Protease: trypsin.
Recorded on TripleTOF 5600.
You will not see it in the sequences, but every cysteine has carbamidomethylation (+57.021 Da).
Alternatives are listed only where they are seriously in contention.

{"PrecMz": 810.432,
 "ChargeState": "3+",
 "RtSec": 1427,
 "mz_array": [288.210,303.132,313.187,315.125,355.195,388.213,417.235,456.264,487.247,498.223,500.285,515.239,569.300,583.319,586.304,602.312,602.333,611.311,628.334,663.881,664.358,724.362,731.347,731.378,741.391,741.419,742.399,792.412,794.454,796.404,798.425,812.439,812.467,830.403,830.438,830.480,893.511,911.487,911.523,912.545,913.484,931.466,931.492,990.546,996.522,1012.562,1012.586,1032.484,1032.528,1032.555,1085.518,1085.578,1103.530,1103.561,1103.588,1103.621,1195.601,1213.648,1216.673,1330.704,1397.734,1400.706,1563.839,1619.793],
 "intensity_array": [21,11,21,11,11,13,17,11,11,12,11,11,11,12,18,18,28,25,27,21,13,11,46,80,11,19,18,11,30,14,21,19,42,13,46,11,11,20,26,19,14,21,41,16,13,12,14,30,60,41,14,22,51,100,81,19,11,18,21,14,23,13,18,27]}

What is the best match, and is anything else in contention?
QAISDLLAVTSNIATTVENAEIR, very strong, 99%

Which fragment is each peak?
y(5) 602.333; y(6) 731.378; y(7) 830.438; y(8) 931.492; y(9) 1032.528; y(10) 1103.561; y(11) 1216.673; y(12) 1330.704; b(3) 313.187; b(5) 515.239; b(6) 628.334; b(7) 741.419; b(8) 812.439; b(9) 911.523; b(10) 1012.562; b(12) 1213.648; y(8)-18 913.484; y(10)-18 1085.578; y(13)-17 1400.706; b(5)-17 498.223; b(6)-17 611.311; b(8)-18 794.454; b(9)-18 893.511; internal TSN 303.132

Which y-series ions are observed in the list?
y5, y6, y7, y8, y9, y10, y11 and y12.

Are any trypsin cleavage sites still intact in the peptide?
No site was missed.

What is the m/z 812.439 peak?
What appears at m/z 812.439 is b(8), namely the first 8 residues (QAISDLLA), charge 1+.

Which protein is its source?
FERM domain-containing protein (A0A0K0EJV8), residues 2258 to 2280; it is shared, with other genes numbering 1.